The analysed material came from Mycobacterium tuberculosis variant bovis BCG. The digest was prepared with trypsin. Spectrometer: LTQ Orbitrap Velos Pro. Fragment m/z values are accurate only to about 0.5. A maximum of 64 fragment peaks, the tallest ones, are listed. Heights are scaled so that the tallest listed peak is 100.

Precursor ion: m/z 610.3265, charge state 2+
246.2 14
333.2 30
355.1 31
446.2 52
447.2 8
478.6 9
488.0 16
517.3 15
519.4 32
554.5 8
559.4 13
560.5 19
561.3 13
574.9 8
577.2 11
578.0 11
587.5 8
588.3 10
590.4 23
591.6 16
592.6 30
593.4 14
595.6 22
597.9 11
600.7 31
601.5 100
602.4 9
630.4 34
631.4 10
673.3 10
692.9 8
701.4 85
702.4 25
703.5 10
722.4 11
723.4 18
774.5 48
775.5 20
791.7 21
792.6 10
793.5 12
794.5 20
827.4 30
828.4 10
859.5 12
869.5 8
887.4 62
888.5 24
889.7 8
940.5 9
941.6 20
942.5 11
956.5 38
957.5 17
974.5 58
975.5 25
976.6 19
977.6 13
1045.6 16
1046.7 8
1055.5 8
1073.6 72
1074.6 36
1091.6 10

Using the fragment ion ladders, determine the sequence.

From precursor m/z 610.3265 and charge 2+, the neutral mass comes to 1218.638 Da.

y series (read from the C-terminus; start 19.018, water plus a proton):
y2 246.2: +227.2 = a mass that would fit A + R, or K/Q + V, or L/I + N
y3 333.2: +87.0 = S
y4 519.4: +186.2 = W
y5 590.4: +71.0 = A
y6 703.5: +113.1 = L/I
y7 774.5: +71.0 = A
y9 976.6: +202.1 = a mass that would fit A + M, or D + S, or T + T
MH+ - last y ion: 243.0 = a mass that would fit D + K/Q, or E + N, or G + W, or R + S

The b series goes from the N-terminus, and its starting value is a proton (1.007):
b 446.2: +445.2 = a gap, left open
b 517.3: +71.1 = A
b 630.4: +113.1 = L/I
b 701.4: +71.0 = A
b 887.4: +186.0 = W
b 974.5: +87.1 = S
b 1073.6: +99.1 = V
Last b ion to whole peptide (MH+, less water): 128.0 = K/Q

From these steps alone: [gap 243.0][gap 202.1]ALAWSV(K/Q). Each L may be isoleucine.

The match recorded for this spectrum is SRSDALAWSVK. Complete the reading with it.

243.0 = SR (calculated 243.133)
202.1 = SD (calculated 202.059)
Total: 1218.636 Da calculated, 1218.638 Da from the precursor.

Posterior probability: 0.99
Identified fragments: 246.2 y2, 333.2 y3, 446.2 b4, 447.2 b4 M+1, 517.3 b5, 519.4 y4, 590.4 y5, 601.5 prec-18^2, 630.4 b6, 631.4 b6 M+1, 701.4 b7, 702.4 b7 M+1, 703.5 y6, 774.5 y7, 775.5 y7 M+1, 859.5 a8, 869.5 b8-18, 887.4 b8, 888.5 b8 M+1, 956.5 b9-18, 974.5 b9, 975.5 b9 M+1, 976.6 y9, 977.6 y9 M+1, 1045.6 a10, 1055.5 b10-18, 1073.6 b10, 1074.6 b10 M+1